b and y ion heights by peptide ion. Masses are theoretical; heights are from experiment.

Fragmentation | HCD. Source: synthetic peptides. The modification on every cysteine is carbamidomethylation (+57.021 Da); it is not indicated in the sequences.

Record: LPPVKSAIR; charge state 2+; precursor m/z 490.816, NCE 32
175.119 5 y1
211.144 12 b2
385.748 23 y7++
434.274 100 y8++
446.272 5 y4
574.367 9 y5
673.436 6 y6
770.488 74 y7
867.541 3 y8

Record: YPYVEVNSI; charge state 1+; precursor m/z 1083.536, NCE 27
219.134 2 y2
261.123 50 b2
333.177 8 y3
424.187 57 b3
432.245 4 y4
523.255 57 b4
561.288 7 y5
652.298 100 b5
660.356 8 y6
751.366 83 b6
823.420 3 y7
865.409 39 b7
920.472 13 y8
952.441 21 b8

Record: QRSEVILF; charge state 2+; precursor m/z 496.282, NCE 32
166.086 31 y1
279.170 19 y2
285.167 2 b2
300.659 3 b5++
357.201 1 b6++
501.242 14 b4
600.310 61 b5
713.394 100 b6
826.478 27 b7

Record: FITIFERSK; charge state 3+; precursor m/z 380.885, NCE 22
261.160 9 b2
333.682 5 y5++
362.207 2 b3
390.224 7 y6++
440.748 100 y7++
497.290 21 y8++
519.289 4 y4
666.357 31 y5
779.441 2 y6

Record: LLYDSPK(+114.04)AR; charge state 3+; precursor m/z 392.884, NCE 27
175.119 11 y1
227.175 37 b2
246.156 35 y2
293.177 71 y4++
336.693 44 y5++
394.206 3 y6++
466.248 1 b7++
475.738 18 y7++
488.294 31 y3
505.266 4 b4
532.280 6 y8++
585.347 97 y4
592.298 3 b5
672.379 100 y5
787.406 92 y6
950.469 12 y7

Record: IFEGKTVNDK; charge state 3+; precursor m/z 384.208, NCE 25
147.113 6 y1
261.160 5 b2
262.140 3 y2
352.701 2 y6++
376.183 7 y3
381.211 15 y7++
445.733 25 y8++
475.251 5 y4
519.267 100 y9++
576.299 15 y5
704.394 2 y6
761.415 23 y7
890.458 4 y8

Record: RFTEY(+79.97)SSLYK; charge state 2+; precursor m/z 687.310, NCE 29
147.113 70 y1
304.177 25 b2
310.176 88 y2
389.152 2 b5++
405.224 5 b3
423.260 11 y3
476.184 2 b7++
510.292 5 y4
534.267 14 b4
597.324 2 y5
777.297 6 b5
840.354 9 y6
864.329 7 b6
951.361 46 b7
1064.445 100 b8
1070.444 15 y8
1217.513 8 y9
1227.508 84 b9

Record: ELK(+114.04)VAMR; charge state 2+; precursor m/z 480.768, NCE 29
175.119 19 y1
243.134 4 b2
306.159 20 y2
359.705 24 y5++
377.197 87 y3
416.247 10 y6++
476.265 100 y4
485.272 13 b3
718.403 47 y5
831.487 2 y6

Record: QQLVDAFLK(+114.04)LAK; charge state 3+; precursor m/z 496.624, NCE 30
147.113 34 y1
218.150 32 y2
331.234 26 y3
343.732 19 y5++
370.208 12 b3
417.266 20 y6++
573.372 100 y4
584.304 18 b5
655.341 25 b6
686.456 82 y5
833.524 30 y6
904.561 11 y7
1019.588 21 y8

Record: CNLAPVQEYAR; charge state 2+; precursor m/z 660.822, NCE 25
275.081 26 b2
388.165 38 b3
409.219 1 y3
431.725 6 y7++
459.202 19 b4
467.243 2 y8++
538.262 2 y4
666.321 3 y5
765.389 2 y6
862.442 100 y7
933.479 34 y8
1046.563 14 y9
1160.606 1 y10

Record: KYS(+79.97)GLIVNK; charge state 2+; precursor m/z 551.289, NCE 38
147.113 51 y1
261.156 100 y2
292.166 45 b2
360.224 49 y3
473.308 14 y4
516.185 2 b4
586.392 2 y5
629.269 27 b5
643.414 10 y6
742.354 22 b6
810.412 2 y7
841.422 6 b7